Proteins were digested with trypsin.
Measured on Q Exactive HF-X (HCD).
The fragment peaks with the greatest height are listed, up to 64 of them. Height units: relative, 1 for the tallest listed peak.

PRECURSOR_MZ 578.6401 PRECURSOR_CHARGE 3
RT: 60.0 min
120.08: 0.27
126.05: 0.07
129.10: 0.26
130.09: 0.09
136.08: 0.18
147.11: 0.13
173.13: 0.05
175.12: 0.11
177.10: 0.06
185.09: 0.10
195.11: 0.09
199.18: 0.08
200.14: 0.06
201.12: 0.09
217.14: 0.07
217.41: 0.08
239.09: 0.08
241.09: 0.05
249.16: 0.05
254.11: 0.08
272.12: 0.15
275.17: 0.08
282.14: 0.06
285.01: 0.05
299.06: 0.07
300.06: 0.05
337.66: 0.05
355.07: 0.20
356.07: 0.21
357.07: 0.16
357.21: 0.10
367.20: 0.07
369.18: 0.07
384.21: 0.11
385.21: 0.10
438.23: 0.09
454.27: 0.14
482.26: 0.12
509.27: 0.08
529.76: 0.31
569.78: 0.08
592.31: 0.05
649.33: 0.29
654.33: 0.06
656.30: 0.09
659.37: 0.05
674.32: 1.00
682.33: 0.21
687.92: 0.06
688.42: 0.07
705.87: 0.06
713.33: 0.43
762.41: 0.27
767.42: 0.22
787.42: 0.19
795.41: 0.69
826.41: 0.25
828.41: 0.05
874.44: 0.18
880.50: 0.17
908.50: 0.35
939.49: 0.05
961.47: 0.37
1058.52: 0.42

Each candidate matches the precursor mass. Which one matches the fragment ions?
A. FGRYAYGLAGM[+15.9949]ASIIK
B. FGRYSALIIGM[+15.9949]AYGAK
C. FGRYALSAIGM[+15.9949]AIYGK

The answer is FGRYSALIIGM[+15.9949]AYGAK, option B. Matches (b and y ions) = 1 for A, 11 for B and 5 for C.

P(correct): 0.99
Fragment assignments: 147.11: y1; 275.17: y3; 438.23: y4; 509.27: y5; 656.30: y6; 713.33: y7; 826.41: y8; 939.49: y9; 682.33: b6; 795.41: b7; 908.50: b8; 129.10: y1-H2O; 130.09: y1-NH3; 200.14: y2-H2O; 201.12: y2-NH3; 592.31: y6-CH4SO; 649.33: y7-CH4SO; 762.41: y8-CH4SO; 177.10: a2; 767.42: a7; 880.50: a8; 120.08: immonium F; 136.08: immonium Y